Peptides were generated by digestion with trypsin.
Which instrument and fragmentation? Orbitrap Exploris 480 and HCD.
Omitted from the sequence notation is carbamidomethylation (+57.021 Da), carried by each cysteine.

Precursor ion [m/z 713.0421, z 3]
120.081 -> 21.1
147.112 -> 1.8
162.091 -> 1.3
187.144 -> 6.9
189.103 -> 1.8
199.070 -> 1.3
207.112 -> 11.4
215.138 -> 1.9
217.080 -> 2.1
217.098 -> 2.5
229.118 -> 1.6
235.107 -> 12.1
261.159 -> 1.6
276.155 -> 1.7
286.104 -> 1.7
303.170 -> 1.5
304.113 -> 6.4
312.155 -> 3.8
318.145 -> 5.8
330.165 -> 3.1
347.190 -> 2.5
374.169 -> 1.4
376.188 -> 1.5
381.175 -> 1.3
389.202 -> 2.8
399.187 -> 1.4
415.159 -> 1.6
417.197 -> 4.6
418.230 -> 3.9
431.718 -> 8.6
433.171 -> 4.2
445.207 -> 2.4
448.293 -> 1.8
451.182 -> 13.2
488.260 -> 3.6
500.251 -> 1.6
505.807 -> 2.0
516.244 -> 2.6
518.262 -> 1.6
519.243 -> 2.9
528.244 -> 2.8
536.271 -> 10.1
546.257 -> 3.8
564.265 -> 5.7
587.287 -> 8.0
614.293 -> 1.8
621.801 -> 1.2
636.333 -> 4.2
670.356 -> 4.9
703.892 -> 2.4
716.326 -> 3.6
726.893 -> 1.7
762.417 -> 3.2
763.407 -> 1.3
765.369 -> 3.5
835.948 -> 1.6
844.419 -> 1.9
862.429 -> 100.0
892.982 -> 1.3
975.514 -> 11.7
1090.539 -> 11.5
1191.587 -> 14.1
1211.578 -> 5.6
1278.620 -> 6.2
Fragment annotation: 120.08 (Imm-F), 614.29 (b5), 670.36 (y12²⁺), 726.89 (y13²⁺), 762.42 (y14²⁺), 835.95 (y15²⁺), 892.98 (y16²⁺)
Peptide candidates:
- [Gln->pyro-Glu]-QQLNFALPEGASIKPNDRR (90%)
PTMs: cyclisation to pyroglutamate on the N-terminus
Monoisotopic mass: 2136.1076 Da
Explained intensity: 10%
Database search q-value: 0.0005
Stretches of unproven order: Q1-L3, P8-R19
Probably co-isolated: FSTDLPEFAAAEK (2+, m/z 713.35): 147.11 (y1), 235.11 (b2), 276.16 (y2), 347.19 (y3), 418.23 (y4), 451.18 (b4), 564.27 (b5), 636.33 (y6), 862.43 (y8), 975.51 (y9), 1090.54 (y10), 1191.59 (y11), 1278.62 (y12)